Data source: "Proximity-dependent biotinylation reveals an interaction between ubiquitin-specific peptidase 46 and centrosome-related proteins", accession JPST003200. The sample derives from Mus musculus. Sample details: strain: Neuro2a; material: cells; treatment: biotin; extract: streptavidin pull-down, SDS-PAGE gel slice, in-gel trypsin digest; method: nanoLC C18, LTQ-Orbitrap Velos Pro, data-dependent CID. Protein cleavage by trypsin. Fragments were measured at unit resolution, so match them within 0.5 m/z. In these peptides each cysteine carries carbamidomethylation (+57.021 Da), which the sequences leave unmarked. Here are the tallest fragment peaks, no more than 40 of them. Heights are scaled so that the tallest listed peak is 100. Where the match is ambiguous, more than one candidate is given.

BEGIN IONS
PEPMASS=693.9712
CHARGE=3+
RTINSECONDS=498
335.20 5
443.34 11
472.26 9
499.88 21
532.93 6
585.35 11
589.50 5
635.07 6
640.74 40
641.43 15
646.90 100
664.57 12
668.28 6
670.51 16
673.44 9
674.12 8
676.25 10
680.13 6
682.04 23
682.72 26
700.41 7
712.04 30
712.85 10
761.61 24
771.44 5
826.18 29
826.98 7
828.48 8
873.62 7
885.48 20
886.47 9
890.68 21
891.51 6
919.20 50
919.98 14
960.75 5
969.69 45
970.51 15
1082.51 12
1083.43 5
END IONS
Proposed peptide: AATGEEVSAEDLGGADLHCR with a sodium ion in place of a proton (+21.982 Da); the site is not settled, 90%
Protein match: Methylcrotonoyl-CoA carboxylase beta chain, mitochondrial (Mccc2, Q3ULD5)
Species: Mus musculus
Precursor neutral mass: 2078.892 Da
Annotation:
335.20	y2
472.26	y3
585.35	y4
700.41	y5
771.44	y6
828.48	y7
885.48	y8
443.34	y8^2+
499.88	y9^2+
668.28	y12^2+
712.04	y13^2+
761.61	y14^2+
826.18	y15^2+
890.68	y16^2+
919.20	y17^2+
969.69	y18^2+
646.90	y18^3+
670.51	y19^3+
1082.51	b11
873.62	b18^2+
532.93	b11-18^2+
589.50	b12-18^2+
682.04	b15-18^2+
886.47	y8 isotope
1083.43	b11 isotope